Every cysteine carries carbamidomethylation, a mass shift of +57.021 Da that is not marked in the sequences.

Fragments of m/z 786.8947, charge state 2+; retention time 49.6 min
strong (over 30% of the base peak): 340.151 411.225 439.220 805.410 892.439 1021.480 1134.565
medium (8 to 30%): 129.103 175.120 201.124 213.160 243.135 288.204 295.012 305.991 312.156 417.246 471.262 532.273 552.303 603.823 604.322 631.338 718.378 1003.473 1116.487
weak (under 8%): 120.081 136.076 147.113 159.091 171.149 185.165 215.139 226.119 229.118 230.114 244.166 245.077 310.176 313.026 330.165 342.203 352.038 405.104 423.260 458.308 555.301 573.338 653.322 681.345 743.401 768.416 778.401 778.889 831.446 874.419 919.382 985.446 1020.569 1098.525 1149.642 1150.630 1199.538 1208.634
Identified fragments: 175.120 is y1 +R, 288.204 is y2 +L, 417.246 is y3 +E, 532.273 is y4 +D, 631.338 is y5 +V, 718.378 is y6 +S, 805.410 is y7 +S, 892.439 is y8 +S, 1021.480 is y9 +E, 1134.565 is y10 +L, 340.151 is b3 +[-17.0265]-QEV, 439.220 is b4 +V, 552.303 is b5 +L, 681.345 is b6 +E, 1003.473 is y9-H2O, 312.156 is a3, 411.225 is a4, 185.165 is int(VL-CO), 201.124 is int(EV-CO), 213.160 is int(VL), 215.139 is int(LE-CO), 229.118 is int(EV), 243.135 is int(LE), 245.077 is int(DE), 330.165 is int(LES), 342.203 is int(VLE)
Match: [-17.0265]-QEVVLESSSVDELR (confidence 99%)
Modifications: cyclisation to pyroglutamate on the N-terminus | Explained intensity: 79% | Bond coverage: 11 of 13 | Source protein: Ubiquitin carboxyl-terminal hydrolase 47 (USP47, Q96K76) | Protein positions: 1243-1256 | Residues whose order the peaks leave open: Q1-V3

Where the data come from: Source organism: Homo sapiens. Ions fragmented via HCD.